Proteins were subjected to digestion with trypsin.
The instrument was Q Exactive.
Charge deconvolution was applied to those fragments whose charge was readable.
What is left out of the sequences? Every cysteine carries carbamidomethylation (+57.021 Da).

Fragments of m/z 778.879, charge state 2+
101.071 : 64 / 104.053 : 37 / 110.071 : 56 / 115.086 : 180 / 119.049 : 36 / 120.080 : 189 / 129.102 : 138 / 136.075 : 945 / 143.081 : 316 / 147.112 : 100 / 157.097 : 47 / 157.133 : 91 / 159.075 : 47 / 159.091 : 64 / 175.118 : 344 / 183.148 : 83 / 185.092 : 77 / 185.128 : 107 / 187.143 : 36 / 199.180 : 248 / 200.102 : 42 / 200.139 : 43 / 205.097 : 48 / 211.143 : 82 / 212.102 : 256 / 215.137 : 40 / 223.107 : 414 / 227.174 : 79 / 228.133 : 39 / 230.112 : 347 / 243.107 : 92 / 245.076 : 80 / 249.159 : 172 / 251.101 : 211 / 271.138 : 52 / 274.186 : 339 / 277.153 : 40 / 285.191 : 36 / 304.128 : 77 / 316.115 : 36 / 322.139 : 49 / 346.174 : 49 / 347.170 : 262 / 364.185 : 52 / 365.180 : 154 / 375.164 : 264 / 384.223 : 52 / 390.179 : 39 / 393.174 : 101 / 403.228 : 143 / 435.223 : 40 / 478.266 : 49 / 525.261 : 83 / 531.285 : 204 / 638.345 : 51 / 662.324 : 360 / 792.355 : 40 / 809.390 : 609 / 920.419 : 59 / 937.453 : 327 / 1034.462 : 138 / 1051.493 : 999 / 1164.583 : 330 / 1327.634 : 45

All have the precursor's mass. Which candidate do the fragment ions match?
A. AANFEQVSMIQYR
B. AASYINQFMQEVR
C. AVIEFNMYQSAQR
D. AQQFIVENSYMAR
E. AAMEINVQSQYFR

AASYINQFMQEVR, labeled B. The b and y ions that match come to 2 for A, 13 for B, 1 for C, 2 for D and 2 for E.

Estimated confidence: confident
Ion assignments: 175.118 -> y1, 274.186 -> y2, 403.228 -> y3, 531.285 -> y4, 662.324 -> y5, 809.390 -> y6, 937.453 -> y7, 1051.493 -> y8, 1164.583 -> y9, 1327.634 -> y10, 143.081 -> b2, 230.112 -> b3, 393.174 -> b4, 920.419 -> y7-17, 1034.462 -> y8-17, 212.102 -> b3-18, 375.164 -> b4-18, 115.086 -> a2, 365.180 -> a4, 159.075 -> int AS, 200.139 -> int IN-28, 223.107 -> int SY-28, 228.133 -> int IN, 243.107 -> int NQ, 249.159 -> int YI-28, 251.101 -> int SY, 277.153 -> int YI, 304.128 -> int ASY-18, 322.139 -> int ASY, 346.174 -> int SYI-18, 364.185 -> int SYI, 435.223 -> int ASYI, 101.071 -> Imm-Q, 104.053 -> Imm-M, 120.080 -> Imm-F, 136.075 -> Imm-Y